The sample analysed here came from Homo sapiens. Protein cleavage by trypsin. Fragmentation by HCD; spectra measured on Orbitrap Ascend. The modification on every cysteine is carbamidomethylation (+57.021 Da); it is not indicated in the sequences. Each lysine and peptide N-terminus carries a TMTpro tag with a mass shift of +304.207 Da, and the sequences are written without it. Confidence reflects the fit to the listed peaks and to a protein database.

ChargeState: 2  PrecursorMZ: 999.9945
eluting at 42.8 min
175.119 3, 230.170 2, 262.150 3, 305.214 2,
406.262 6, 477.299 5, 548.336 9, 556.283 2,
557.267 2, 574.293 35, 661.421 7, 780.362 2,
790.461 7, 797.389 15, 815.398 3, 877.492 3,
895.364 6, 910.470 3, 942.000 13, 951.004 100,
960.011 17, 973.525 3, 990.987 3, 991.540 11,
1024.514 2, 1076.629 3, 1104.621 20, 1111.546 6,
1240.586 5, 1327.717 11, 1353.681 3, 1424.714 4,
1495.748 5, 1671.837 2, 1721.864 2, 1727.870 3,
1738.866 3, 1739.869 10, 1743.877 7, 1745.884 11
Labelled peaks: 175.119: y1, 262.150: y2, 574.293: y5, 895.364: y8, 406.262: b1, 477.299: b2, 548.336: b3, 661.421: b4, 790.461: b5, 877.492: b6, 991.540: b7, 1104.621: b8, 556.283: y5-H2O, 557.267: y5-NH3, 797.389: y8-H3PO4, 910.470: y9-H3PO4, 1024.514: y10-H3PO4, 1111.546: y11-H3PO4, 1240.586: y12-H3PO4, 1353.681: y13-H3PO4, 1424.714: y14-H3PO4, 1495.748: y15-H3PO4, 973.525: b7-H2O, 1327.717: b11-H3PO4, 1076.629: a8, 951.004: precursor-H3PO4 2+, 990.987: precursor-H2O 2+, 305.214: intact tag
Shortlist:
1. TAALESNLPGS[+79.9663]PNTSR: 0.99
Modified residues: phosphorylation on S11
Chemical formula: C74[13C]7H137N22[15N]2O32P
Calculated mass: 1997.9744 Da
Matched intensity: 79%
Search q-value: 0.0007
Protein: 1-phosphatidylinositol 4,5-bisphosphate phosphodiesterase eta-1 (PLCH1, Q4KWH8)
Organism: Homo sapiens
Measured neutral mass: 1997.974 Da
Order not fixed by the main ion series: P9-S11, P12-T14